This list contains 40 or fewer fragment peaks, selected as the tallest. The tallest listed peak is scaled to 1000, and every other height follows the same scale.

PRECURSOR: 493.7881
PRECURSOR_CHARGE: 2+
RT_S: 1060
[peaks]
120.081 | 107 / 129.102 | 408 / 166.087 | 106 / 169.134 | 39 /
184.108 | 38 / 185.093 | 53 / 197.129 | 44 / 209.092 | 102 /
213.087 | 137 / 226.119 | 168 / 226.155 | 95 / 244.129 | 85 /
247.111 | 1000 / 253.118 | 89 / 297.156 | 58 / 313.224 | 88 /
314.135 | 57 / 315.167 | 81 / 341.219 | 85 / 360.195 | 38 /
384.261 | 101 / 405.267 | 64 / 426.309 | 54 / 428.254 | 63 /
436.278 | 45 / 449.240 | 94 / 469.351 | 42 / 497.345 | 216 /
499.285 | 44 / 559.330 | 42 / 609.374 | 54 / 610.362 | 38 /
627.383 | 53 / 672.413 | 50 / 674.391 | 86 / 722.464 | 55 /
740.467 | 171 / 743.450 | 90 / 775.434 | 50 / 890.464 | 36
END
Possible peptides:
1. DKALKALPM, probability 0.99
Formula: C44H79N11O12S; Theoretical neutral mass: 985.5630 Da; Precursor mass error: -1.4 ppm; Explained intensity: 54%; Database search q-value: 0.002; Precursor neutral mass: 985.562 Da; Peptide ends: one end was not made by the enzyme; Residues whose order the peaks leave open: K5-A6, P8-M9
Peak identities: b(2)-H2O at 226.119 | b(2) at 244.129 | y(2) at 247.111 | b(3)-H2O at 297.156 | int. KAL at 313.224 | b(3) at 315.167 | y(3) at 360.195 | int. ALKA at 384.261 | int. LKAL at 426.309 | b(4) at 428.254 | y(8)^2 at 436.278 | y(5) at 559.330 | b(6)-H2O at 609.374 | b(6)-NH3 at 610.362 | b(6) at 627.383 | y(6) at 672.413 | b(7)-H2O at 722.464 | b(7) at 740.467 | y(7) at 743.450

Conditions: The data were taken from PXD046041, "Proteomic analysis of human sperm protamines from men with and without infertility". Derived from Homo sapiens. Conditions of this sample: material: sperm; extract: acid-extracted protamines, gel bands of protamine 1 and 2. Digestion of the proteins employed chymotrypsin. The instrument was Orbitrap Fusion Lumos.